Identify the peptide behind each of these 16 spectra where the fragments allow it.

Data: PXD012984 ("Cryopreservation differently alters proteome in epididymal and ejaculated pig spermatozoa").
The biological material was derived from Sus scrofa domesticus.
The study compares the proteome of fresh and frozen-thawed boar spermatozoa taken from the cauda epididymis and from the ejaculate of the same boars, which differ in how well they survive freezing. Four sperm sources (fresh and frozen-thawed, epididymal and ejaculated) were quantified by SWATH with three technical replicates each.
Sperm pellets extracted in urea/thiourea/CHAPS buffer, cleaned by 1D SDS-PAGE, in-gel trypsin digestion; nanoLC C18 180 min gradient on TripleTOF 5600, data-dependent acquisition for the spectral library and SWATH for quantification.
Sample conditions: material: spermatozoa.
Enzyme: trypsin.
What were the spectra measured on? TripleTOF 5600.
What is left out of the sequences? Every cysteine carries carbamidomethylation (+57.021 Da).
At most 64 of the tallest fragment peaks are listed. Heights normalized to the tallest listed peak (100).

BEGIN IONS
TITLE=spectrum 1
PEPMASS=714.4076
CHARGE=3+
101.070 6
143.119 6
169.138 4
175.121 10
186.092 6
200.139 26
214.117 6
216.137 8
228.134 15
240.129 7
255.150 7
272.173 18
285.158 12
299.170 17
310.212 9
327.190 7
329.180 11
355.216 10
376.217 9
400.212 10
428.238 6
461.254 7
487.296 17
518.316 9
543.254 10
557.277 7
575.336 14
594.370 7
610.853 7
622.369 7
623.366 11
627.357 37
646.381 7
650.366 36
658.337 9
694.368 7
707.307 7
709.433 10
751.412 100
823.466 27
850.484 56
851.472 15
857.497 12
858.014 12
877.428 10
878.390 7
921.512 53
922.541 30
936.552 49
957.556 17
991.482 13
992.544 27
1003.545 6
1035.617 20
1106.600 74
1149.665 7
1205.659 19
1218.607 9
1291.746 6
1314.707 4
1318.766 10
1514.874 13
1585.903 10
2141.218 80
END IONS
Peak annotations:
* 175.121 = y1
* 272.173 = y2
* 487.296 = y4
* 650.366 = y5
* 751.412 = y6
* 850.484 = y7
* 921.512 = y8
* 461.254 = y8++
* 992.544 = y9
* 1106.600 = y10
* 1205.659 = y11
* 1318.766 = y12
* 1514.874 = y14
* 1585.903 = y15
* 857.497 = y16++
* 957.556 = y18++
* 228.134 = b2
* 299.170 = b3
* 627.357 = b6
* 823.466 = b8
* 936.552 = b9
* 1035.617 = b10
* 518.316 = b10++
* 1149.665 = b11
* 575.336 = b11++
* 610.853 = b12++
* 1291.746 = b13
* 646.381 = b13++
* 255.150 = y2-NH3
* 200.139 = a2
* 2141.218 = parent
* 216.137 = internal SK
* 285.158 = internal VNA
* 310.212 = internal PVL
* 329.180 = internal AEK
Candidate peptides:
- NLAEKAPVLVNAAVTYSKPR, probability 0.99
Modifications: none; Matched intensity: 77%; Cleavages seen: 16 of 19; From protein: ATP synthase F(0) complex subunit g, mitochondrial (ATP5MG, A0A287A725); Taxon: Sus scrofa

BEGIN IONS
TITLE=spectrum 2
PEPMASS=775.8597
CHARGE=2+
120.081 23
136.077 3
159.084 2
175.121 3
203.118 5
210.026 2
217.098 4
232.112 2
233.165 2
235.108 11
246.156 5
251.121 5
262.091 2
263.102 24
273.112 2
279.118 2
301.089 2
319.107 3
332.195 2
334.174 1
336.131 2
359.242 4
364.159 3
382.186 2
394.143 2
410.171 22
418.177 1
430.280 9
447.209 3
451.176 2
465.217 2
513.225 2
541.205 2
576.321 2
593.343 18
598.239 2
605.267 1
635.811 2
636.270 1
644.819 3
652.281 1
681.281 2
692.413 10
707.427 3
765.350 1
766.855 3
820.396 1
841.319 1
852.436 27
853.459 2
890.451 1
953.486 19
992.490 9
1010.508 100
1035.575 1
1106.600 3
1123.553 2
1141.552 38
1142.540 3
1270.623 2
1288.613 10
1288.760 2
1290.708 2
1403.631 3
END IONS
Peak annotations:
* 175.121 = y1
* 246.156 = y2
* 359.242 = y3
* 430.280 = y4
* 593.343 = y5
* 692.413 = y6
* 852.436 = y7
* 953.486 = y8
* 1010.508 = y9
* 1141.552 = y10
* 1288.613 = y11
* 644.819 = y11++
* 1403.631 = y12
* 263.102 = b2
* 410.171 = b3
* 541.205 = b4
* 598.239 = b5
* 576.321 = y5-NH3
* 992.490 = y9-H2O
* 1123.553 = y10-H2O
* 1270.623 = y11-H2O
* 635.811 = y11-H2O++
* 681.281 = b6-H2O
* 235.108 = a2
* 766.855 = parent-H2O++
* 251.121 = internal FM-CO
* 279.118 = internal FM
* 319.107 = internal GTC
* 334.174 = internal VYA
* 394.143 = internal DFM
* 418.177 = internal GTCV
* 120.081 = immonium F
* 136.077 = immonium Y
Candidate peptides:
- FDFMGTCVYALAR, probability 0.99
Modifications: only the fixed ones; Matched intensity: 85%; Cleavages seen: 12 of 12

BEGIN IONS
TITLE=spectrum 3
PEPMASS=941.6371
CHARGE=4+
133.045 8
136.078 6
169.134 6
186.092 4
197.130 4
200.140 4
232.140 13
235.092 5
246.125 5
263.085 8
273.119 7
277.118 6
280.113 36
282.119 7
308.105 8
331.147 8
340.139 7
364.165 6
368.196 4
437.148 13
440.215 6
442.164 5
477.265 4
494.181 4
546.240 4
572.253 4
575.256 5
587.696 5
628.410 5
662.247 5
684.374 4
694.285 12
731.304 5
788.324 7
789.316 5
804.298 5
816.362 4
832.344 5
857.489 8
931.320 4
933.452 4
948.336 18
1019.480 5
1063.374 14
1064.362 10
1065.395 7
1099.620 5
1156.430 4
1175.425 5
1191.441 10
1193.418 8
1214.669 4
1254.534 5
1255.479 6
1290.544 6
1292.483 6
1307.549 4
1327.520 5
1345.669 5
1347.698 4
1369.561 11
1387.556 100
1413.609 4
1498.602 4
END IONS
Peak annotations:
* 232.140 = y2
* 731.304 = y6
* 788.324 = y7
* 948.336 = y8
* 1063.374 = y9
* 1191.441 = y10
* 1387.556 = y12
* 694.285 = y12++
* 308.105 = b2
* 437.148 = b3
* 494.181 = b4
* 931.320 = y8-NH3
* 587.696 = y10-NH3++
* 1369.561 = y12-H2O
* 133.045 = a1
* 280.113 = a2
* 169.134 = internal PV-CO
* 197.130 = internal PV
* 273.119 = internal SQG
* 277.118 = internal FE
* 331.147 = internal GIC
* 440.215 = internal PVQD
* 136.078 = immonium Y
Candidate peptides:
- CFEGCECDDRYLLSQGICIPVQDCGCSHDGR, probability 0.90
Modifications: only the fixed ones; Matched intensity: 60%; Cleavages seen: 10 of 30

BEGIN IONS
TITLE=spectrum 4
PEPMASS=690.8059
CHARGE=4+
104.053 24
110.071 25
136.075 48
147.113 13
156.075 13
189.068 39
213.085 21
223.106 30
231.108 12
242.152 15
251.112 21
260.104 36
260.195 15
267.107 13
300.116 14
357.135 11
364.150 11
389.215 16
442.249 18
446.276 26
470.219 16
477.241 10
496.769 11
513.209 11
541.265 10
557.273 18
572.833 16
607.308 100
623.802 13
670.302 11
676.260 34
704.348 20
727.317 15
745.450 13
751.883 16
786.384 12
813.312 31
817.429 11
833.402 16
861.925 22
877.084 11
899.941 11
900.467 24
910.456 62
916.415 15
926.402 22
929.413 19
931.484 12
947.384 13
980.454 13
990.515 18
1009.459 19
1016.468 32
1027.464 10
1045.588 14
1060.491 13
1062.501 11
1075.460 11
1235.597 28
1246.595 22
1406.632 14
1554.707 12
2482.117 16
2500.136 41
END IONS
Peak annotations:
* 557.273 = y5
* 704.348 = y6
* 817.429 = y7
* 931.484 = y8
* 1062.501 = y9
* 1246.595 = y11
* 623.802 = y11++
* 1406.632 = y12
* 242.152 = b2
* 389.215 = b3
* 786.384 = b7-H2O
* 1075.460 = b9-H2O
* 104.053 = immonium M
* 110.071 = immonium H
Candidate peptides:
- LQFMVQGCENM[+15.9949]CPSMNLFSHGTR, probability 0.70
- LQFM[+15.9949]VQGCENMCPSMNLFSHGTR, probability 0.20
The peaks do not settle the modification site.
From protein: Acrosomal vesicle protein 1 (ACRV1, D3K5J6); Taxon: Sus scrofa

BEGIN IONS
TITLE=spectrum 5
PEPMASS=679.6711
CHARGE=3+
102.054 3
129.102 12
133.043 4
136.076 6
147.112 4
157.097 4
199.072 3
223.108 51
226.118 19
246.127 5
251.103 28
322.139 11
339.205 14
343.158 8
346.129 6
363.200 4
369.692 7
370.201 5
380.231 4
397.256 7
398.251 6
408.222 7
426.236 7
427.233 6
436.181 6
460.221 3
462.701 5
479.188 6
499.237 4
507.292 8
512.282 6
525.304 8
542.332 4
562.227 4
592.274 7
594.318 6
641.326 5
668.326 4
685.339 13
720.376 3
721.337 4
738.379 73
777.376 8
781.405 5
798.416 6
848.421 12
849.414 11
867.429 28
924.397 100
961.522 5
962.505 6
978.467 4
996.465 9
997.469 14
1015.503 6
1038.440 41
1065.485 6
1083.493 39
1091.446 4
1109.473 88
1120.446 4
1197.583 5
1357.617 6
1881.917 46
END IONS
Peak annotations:
* 147.112 = y1
* 397.256 = y3
* 512.282 = y4
* 641.326 = y5
* 738.379 = y6
* 369.692 = y6++
* 996.465 = y8
* 1083.493 = y9
* 157.097 = b2
* 380.231 = y3-NH3
* 849.414 = y7-H2O
* 1065.485 = y9-H2O
* 129.102 = a2
* 339.205 = internal PQL
* 426.236 = internal PQLS
* 460.221 = internal LSVC
* 479.188 = internal PEDH
* 525.304 = internal PQLSV
* 592.274 = internal PEDHI
* 102.054 = immonium E
* 133.043 = immonium C(cam)
Candidate peptides:
- GVPQLSVCLSEEPEDHIK, probability 0.99
Modifications: only the fixed ones; Matched intensity: 28%; Cleavages seen: 8 of 17

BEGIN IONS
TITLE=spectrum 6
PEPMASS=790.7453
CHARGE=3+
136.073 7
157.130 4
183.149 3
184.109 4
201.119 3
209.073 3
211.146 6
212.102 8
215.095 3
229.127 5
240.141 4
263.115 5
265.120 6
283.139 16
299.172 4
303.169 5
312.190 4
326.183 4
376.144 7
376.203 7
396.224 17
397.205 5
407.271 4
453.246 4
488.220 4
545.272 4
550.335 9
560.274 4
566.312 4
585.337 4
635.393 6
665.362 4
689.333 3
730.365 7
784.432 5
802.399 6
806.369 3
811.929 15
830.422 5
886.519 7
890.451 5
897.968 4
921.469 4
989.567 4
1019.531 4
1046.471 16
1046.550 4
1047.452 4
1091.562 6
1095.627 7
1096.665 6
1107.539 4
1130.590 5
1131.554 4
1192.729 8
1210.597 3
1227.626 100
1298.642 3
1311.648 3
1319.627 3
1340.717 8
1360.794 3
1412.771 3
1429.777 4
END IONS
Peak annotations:
* 550.335 = y4
* 665.362 = y5
* 1130.590 = y9
* 1227.626 = y10
* 1340.717 = y11
* 811.929 = y14++
* 1210.597 = y10-NH3
* 397.205 = b4-H2O
* 560.274 = b5-H2O
* 283.139 = internal PNA
* 299.172 = internal NAL
* 396.224 = internal LPNA
Candidate peptides:
- ALETYGLPNALPAAWHDLVYR, probability 0.90
Modifications: none; Matched intensity: 43%; Cleavages seen: 6 of 20

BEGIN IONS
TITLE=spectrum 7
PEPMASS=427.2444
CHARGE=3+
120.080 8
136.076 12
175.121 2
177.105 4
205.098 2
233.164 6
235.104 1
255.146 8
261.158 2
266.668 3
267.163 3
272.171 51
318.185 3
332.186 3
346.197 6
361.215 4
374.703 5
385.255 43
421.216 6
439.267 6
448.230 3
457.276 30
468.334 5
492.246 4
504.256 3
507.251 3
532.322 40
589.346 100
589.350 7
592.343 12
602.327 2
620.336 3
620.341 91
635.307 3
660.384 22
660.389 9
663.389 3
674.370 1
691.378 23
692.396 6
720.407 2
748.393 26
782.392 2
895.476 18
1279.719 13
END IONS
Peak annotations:
* 175.121 = y1
* 272.171 = y2
* 385.255 = y3
* 532.322 = y4
* 266.668 = y4++
* 589.346 = y5
* 660.384 = y6
* 457.276 = b5
* 620.341 = b6
* 691.378 = b7
* 346.197 = b7++
* 748.393 = b8
* 374.703 = b8++
* 895.476 = b9
* 448.230 = b9++
* 255.146 = y2-NH3
* 439.267 = b5-H2O
* 602.327 = b6-H2O
* 592.343 = a6
* 720.407 = a8
* 1279.719 = parent
* 205.098 = internal GF
* 233.164 = internal FI-CO
* 261.158 = internal FI
* 120.080 = immonium F
* 136.076 = immonium Y
Candidate peptides:
- KAISGYAGFIPR, probability 0.99
Modifications: none; Matched intensity: 88%; Cleavages seen: 7 of 11

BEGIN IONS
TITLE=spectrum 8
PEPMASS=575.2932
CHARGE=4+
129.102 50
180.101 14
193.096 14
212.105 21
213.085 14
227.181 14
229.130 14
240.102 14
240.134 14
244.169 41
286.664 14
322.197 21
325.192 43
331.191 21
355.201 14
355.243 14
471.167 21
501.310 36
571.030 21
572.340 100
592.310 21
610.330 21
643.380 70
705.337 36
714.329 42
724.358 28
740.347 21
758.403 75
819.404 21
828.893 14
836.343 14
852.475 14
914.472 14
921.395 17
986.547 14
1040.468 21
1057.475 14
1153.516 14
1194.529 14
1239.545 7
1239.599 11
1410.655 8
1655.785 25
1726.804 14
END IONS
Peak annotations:
* 244.169 = y2
* 501.310 = y4
* 572.340 = y5
* 643.380 = y6
* 322.197 = y6++
* 758.403 = y7
* 240.102 = b2
* 610.330 = b5
* 724.358 = b6
* 852.475 = b7
* 1239.599 = b10
* 714.329 = b12++
* 1655.785 = b14
* 1726.804 = b15
* 129.102 = y1-H2O
* 592.310 = b5-H2O
* 1410.655 = b12-NH3
* 705.337 = b12-H2O++
* 819.404 = b14-H2O++
* 212.105 = a2
* 325.192 = a3
* 571.030 = parent-NH3++++
* 355.201 = internal EKP
Candidate peptides:
- [-17.0265]-QQIKENKEEETSIDAAEKPK, probability 0.99
Modifications: cyclisation to pyroglutamate on the N-terminus; Matched intensity: 70%; Cleavages seen: 11 of 19

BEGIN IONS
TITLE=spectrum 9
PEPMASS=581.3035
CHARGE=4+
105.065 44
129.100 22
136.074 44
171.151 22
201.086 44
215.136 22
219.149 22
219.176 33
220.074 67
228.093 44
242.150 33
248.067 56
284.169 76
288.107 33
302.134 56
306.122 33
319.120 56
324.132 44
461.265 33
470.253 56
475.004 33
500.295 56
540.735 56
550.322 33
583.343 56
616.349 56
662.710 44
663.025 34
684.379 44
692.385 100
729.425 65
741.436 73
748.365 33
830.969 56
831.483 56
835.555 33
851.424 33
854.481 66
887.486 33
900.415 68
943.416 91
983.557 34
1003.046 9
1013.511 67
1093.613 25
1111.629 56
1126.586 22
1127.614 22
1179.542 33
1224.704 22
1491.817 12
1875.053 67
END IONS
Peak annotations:
* 284.169 = y2
* 470.253 = y3
* 583.343 = y4
* 684.379 = y5
* 854.481 = y7
* 1111.629 = y9
* 1224.704 = y10
* 830.969 = y14++
* 1875.053 = y16
* 692.385 = y18+++
* 248.067 = b2
* 1093.613 = y9-H2O
* 729.425 = y12-NH3++
* 540.735 = b10-H2O++
* 220.074 = a2
* 302.134 = internal AET
* 306.122 = internal GEH-H2O
* 324.132 = internal GEH
Candidate peptides:
- SCAETLGEHIIKEGLTLWHK, probability 0.99
Modifications: only the fixed ones; Matched intensity: 43%; Cleavages seen: 10 of 19

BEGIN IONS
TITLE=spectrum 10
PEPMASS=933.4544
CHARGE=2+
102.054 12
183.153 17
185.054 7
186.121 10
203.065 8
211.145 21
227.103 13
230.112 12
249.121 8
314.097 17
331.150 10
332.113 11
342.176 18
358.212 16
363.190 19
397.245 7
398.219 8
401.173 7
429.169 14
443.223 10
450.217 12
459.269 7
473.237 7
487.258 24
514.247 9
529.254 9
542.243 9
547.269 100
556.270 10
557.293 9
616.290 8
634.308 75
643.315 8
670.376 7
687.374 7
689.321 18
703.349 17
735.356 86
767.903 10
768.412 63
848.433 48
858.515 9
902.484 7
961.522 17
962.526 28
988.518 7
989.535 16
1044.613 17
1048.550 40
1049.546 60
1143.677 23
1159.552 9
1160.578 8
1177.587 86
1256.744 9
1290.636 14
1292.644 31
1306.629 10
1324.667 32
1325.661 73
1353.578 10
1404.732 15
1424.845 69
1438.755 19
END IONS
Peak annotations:
* 363.190 = y3
* 450.217 = y4
* 547.269 = y5
* 634.308 = y6
* 735.356 = y7
* 848.433 = y8
* 961.522 = y9
* 1048.550 = y10
* 1177.587 = y11
* 1324.667 = y12
* 767.903 = y14++
* 203.065 = b2
* 332.113 = b3
* 429.169 = b4
* 542.243 = b5
* 689.321 = b6
* 529.254 = y5-H2O
* 616.290 = y6-H2O
* 1160.578 = y11-NH3
* 1306.629 = y12-H2O
* 185.054 = b2-H2O
* 314.097 = b3-H2O
* 514.247 = a5
* 211.145 = internal PL
* 227.103 = internal EP
* 358.212 = internal PLF
* 487.258 = internal EPLF
* 687.374 = internal PLFESL
* 102.054 = immonium E
Candidate peptides:
- DSEPLFESLLTSPSSEK, probability 0.99
Modifications: none; Matched intensity: 53%; Cleavages seen: 13 of 16

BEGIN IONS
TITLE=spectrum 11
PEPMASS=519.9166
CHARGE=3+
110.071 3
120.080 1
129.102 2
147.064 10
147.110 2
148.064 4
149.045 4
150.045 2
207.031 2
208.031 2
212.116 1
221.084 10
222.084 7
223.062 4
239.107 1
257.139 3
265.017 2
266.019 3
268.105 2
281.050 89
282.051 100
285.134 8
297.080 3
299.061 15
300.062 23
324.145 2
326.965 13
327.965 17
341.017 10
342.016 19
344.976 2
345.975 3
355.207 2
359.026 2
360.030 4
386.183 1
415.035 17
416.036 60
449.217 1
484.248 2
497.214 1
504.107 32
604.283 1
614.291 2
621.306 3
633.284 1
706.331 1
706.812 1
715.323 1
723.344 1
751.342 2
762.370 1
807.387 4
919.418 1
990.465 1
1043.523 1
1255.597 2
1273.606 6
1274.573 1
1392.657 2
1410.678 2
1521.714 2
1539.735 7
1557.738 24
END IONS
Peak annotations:
* 147.110 = y1
* 355.207 = y3
* 484.248 = y4
* 621.306 = y5
* 807.387 = y6
* 1043.523 = y8
* 1273.606 = y10
* 1410.678 = y11
* 285.134 = b2
* 386.183 = b3
* 614.291 = b5
* 751.342 = b6
* 1274.573 = b10
* 706.331 = b11++
* 129.102 = y1-H2O
* 604.283 = y5-NH3
* 1255.597 = y10-H2O
* 1392.657 = y11-H2O
* 497.214 = b4-H2O
* 919.418 = b7-H2O
* 257.139 = a2
* 1557.738 = parent
* 110.071 = immonium H
* 120.080 = immonium F
Candidate peptides:
- FHTEVHWHEAHK, probability 0.90
Modifications: none; Matched intensity: 14%; Cleavages seen: 11 of 11

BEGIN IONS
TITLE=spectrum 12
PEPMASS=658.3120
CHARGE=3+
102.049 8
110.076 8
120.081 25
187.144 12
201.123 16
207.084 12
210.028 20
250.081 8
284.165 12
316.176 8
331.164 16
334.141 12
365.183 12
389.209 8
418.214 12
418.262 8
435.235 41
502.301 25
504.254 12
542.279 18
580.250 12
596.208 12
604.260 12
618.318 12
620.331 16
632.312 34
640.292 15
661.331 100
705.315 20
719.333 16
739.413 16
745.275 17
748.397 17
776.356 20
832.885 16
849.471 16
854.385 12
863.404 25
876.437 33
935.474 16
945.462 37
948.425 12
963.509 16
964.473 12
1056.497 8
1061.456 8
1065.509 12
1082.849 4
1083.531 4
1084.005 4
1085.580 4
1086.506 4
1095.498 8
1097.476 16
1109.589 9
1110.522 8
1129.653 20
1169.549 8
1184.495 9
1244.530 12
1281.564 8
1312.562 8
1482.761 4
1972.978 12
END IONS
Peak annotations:
* 435.235 = y3
* 661.331 = y5
* 331.164 = y5++
* 776.356 = y6
* 863.404 = y7
* 1097.476 = y9
* 1244.530 = y10
* 632.312 = b5
* 365.183 = b6++
* 876.437 = b7
* 1110.522 = b9
* 705.315 = b12++
* 418.214 = y3-NH3
* 945.462 = b8-H2O
* 120.081 = immonium F
Candidate peptides:
- FRQEAPFSFSDPEPYR, probability 0.99
Modifications: none; Matched intensity: 42%; Cleavages seen: 8 of 15

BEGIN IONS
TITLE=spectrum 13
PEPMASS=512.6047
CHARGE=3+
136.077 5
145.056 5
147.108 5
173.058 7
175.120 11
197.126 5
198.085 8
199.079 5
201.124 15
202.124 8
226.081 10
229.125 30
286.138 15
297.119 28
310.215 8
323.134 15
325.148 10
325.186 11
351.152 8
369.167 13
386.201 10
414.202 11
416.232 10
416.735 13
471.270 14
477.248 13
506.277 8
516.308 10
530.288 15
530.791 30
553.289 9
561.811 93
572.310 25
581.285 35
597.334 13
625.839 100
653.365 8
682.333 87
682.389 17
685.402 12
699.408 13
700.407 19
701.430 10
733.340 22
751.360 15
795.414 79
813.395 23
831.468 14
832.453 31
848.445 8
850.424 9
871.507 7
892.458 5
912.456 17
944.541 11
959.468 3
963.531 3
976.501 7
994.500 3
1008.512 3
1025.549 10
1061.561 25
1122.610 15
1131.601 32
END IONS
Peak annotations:
* 516.308 = y4
* 653.365 = y5
* 813.395 = y6
* 912.456 = y7
* 1025.549 = y8
* 1122.610 = y9
* 561.811 = y9++
* 597.334 = y10++
* 625.839 = y11++
* 682.389 = y12++
* 173.058 = b2
* 286.138 = b3
* 414.202 = b5
* 386.201 = y3-NH3
* 1008.512 = y8-NH3
* 553.289 = y9-NH3++
* 325.148 = b4-H2O
* 310.215 = internal PLV
Candidate peptides:
- GDLGAPLVCHLQQK, probability 0.99
Modifications: only the fixed ones; Matched intensity: 33%; Cleavages seen: 9 of 13

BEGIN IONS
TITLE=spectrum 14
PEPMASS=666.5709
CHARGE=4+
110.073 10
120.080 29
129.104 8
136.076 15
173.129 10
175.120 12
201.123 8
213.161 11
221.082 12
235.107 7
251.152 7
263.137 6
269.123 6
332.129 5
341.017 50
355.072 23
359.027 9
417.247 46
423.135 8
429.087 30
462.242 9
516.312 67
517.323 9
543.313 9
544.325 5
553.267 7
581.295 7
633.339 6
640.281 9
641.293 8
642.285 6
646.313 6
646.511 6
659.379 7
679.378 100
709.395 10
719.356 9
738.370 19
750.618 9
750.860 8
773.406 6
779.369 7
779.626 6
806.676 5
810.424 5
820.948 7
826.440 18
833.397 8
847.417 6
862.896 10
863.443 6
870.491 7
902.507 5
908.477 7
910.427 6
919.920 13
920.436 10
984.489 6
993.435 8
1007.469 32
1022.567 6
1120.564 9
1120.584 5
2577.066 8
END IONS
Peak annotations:
* 175.120 = y1
* 417.247 = y3
* 516.312 = y4
* 679.378 = y5
* 826.440 = y6
* 201.123 = b2
* 543.313 = b5
* 908.477 = b8
* 462.242 = y7-NH3++
* 173.129 = a2
* 213.161 = internal VI
* 263.137 = internal YV
* 110.073 = immonium H
* 120.080 = immonium F
* 136.076 = immonium Y
Candidate peptides:
- TVKVDEHVIDQGDDGDNFYVIER, probability 0.90
Modifications: none; Matched intensity: 43%; Cleavages seen: 8 of 22

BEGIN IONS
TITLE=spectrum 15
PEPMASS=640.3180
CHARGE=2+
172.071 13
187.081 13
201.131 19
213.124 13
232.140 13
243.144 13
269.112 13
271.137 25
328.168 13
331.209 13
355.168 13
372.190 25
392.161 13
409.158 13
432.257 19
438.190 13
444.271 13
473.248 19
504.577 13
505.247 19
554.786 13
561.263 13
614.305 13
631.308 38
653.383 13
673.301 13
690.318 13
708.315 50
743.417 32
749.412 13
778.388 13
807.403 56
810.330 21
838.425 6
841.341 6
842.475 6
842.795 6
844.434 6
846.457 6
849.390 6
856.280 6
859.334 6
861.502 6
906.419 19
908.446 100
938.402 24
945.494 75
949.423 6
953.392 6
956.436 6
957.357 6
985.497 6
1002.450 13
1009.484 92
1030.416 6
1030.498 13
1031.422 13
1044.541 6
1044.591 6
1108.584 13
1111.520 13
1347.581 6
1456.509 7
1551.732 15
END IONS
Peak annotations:
* 232.140 = y2
* 331.209 = y3
* 432.257 = y4
* 807.403 = y7
* 908.446 = y8
* 1009.484 = y9
* 505.247 = y9++
* 1108.584 = y10
* 554.786 = y10++
* 172.071 = b2
* 271.137 = b3
* 372.190 = b4
* 949.423 = b9
* 690.318 = y6-H2O
* 945.494 = y9-CH4SO
* 355.168 = b4-NH3
* 1030.498 = b10-H2O
* 243.144 = a3
* 631.308 = parent-H2O++
Candidate peptides:
- GNVTTVM[+15.9949]ETVGR, probability 0.99
Modifications: oxidation on M7; Matched intensity: 51%; Cleavages seen: 7 of 11

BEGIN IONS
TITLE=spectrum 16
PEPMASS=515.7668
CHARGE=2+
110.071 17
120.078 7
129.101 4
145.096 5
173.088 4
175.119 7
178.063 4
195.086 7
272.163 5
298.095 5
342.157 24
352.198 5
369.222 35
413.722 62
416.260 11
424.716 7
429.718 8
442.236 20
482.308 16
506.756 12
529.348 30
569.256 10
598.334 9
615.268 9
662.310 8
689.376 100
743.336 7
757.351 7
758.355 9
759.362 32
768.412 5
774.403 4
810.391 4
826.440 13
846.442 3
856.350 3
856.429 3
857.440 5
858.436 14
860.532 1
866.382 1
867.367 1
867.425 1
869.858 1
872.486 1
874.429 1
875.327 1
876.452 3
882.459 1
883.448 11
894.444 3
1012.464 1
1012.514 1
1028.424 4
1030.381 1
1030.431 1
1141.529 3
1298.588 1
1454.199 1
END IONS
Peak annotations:
* 175.119 = y1
* 416.260 = y3
* 529.348 = y4
* 689.376 = y5
* 826.440 = y6
* 413.722 = y6++
* 883.448 = y7
* 442.236 = y7++
* 342.157 = b3
* 615.268 = b5
* 743.336 = b6
* 856.429 = b7
* 506.756 = parent-H2O++
* 195.086 = internal GH
* 110.071 = immonium H
* 120.078 = immonium F
Candidate peptides:
- FGHCIQLR, probability 0.99
Modifications: only the fixed ones; Matched intensity: 58%; Cleavages seen: 7 of 7; From protein: Uncharacterized protein (A0A8D0I983); Taxon: Sus scrofa